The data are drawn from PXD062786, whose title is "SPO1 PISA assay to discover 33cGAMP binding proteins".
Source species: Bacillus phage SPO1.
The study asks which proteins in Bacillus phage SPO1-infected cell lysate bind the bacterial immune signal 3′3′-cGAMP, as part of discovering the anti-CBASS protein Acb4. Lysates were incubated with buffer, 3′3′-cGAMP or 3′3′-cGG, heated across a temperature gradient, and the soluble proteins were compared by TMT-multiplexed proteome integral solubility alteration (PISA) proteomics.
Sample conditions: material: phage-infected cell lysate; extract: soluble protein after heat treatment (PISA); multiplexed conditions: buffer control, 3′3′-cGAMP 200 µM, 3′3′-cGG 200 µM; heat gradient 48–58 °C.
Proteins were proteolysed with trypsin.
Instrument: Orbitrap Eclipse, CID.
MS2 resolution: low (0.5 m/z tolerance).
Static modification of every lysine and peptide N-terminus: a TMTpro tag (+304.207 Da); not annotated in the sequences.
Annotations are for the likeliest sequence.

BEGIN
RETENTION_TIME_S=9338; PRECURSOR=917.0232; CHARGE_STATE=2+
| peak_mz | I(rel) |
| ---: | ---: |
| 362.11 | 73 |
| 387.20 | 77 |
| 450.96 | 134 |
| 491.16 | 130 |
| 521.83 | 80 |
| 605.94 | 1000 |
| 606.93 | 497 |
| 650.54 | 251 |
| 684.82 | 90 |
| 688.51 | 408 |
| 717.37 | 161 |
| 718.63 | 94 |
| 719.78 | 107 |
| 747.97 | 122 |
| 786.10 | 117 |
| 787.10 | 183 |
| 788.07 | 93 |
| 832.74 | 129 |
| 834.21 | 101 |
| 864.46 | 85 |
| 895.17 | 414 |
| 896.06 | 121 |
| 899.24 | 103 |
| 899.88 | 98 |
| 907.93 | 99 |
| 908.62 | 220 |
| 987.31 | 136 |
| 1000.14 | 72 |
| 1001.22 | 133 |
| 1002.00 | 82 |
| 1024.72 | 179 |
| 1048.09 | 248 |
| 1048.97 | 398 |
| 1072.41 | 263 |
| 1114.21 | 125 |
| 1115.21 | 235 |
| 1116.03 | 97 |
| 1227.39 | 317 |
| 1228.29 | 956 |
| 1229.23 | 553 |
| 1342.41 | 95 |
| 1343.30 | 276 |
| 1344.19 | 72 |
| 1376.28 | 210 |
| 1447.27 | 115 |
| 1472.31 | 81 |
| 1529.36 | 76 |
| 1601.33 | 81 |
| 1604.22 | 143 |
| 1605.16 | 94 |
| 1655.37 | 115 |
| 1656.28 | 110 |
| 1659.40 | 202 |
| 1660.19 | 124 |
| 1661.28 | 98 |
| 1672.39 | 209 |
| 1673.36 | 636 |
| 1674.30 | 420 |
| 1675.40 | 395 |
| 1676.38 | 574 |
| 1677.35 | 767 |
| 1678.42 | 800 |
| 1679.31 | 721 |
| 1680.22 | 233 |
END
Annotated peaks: y3 387.20 | y7 786.10 | y8 899.24 | y9 1000.14 | y10 1114.21 | y11 1227.39 | y12 1342.41 | b1 362.11 | b2 491.16 | b3 605.94 | precursor-H2O++ 907.93 | b3 M+1 606.93
First choice: GEDINTITNLALVR
Confidence: very likely
Formula: C73[13C]7H138N20[15N]2O26
Theoretical neutral mass: 1832.0328 Da
Precursor error: -0.5 ppm
Matched intensity: 18%
Protein match: Ribonucleoside-diphosphate reductase (2.9, B6V2M9)
Position in protein: 40-53
Taxon: Bacillus phage